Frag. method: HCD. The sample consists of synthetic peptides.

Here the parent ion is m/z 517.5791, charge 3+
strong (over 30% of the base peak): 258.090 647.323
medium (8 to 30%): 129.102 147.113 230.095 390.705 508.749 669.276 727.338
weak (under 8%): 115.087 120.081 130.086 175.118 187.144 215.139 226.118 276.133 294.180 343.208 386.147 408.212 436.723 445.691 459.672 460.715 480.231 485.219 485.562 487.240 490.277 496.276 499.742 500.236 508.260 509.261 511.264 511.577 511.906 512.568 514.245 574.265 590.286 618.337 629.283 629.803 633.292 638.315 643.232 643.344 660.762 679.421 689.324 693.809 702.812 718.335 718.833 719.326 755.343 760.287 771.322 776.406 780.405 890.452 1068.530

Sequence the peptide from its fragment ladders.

The precursor sits at m/z 517.5791 with charge 3+, so the neutral mass is 1549.715 Da.

From a start of water plus a proton (19.018), the y ions read from the C-terminal end:
y1 147.113: +128.095 = K
y2 294.180: +147.067 = F
y4 496.276: +202.096 = a gap (could be A + M, or T + T, in either order)
y5 643.344: +147.068 = F
y6 780.405: +137.061 = H
y8 1068.530: +288.125 = a gap (could be C(+57.02) + K, in either order)
What remains between the final y ion and the whole peptide (MH+)? 482.19 = a gap of unknown composition

b ladder (N-terminus first), start = proton (1.007):
b2 258.090: +257.083 = a gap (could be C(+57.02) + P, or E + Q, in either order)
b(n) 643.232: +385.142 = a gap of unknown composition
b(n) 771.322: +128.090 = K

b 258.090 plus y 1068.530 differs from the neutral mass plus two protons by 225.11 = a gap (could be P + Q, in either order)
b 643.232 plus y 1068.530 differs from the neutral mass plus two protons by 160.03 = C(+57.02)

Sequence with mass gaps: {257.083}{225.11}C[Carbamidomethyl]KHF{202.096}FK.

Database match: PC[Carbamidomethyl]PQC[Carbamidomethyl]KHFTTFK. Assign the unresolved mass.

257.083 = PC[Carbamidomethyl] (calculated 257.083)
225.11 = PQ (calculated 225.111)
202.096 = TT (calculated 202.095)
The peptide's calculated mass is 1549.717 Da.

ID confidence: 99%
What each peak is:
- 120.081: immonium F
- 129.102: y1-H2O
- 130.086: y1-NH3
- 147.113: y1
- 226.118: int PQ
- 230.095: a2
- 258.090: b2
- 294.180: y2
- 386.147: int C[Carbamidomethyl]PQ
- 390.705: y6²⁺
- 445.691: b7-H2O²⁺
- 496.276: y4
- 511.577: p-H2O³⁺
- 511.906: p-NH3³⁺
- 514.245: int PQC[Carbamidomethyl]K
- 590.286: y9-NH3²⁺
- 629.283: b10²⁺
- 638.315: y10-H2O²⁺
- 643.232: b5
- 643.344: y5
- 647.323: y10²⁺
- 693.809: b11-H2O²⁺
- 702.812: b11²⁺
- 718.335: y11-H2O²⁺
- 718.833: y11-H2O²⁺ M+1
- 727.338: y11²⁺
- 771.322: b6
- 780.405: y6
- 1068.530: y8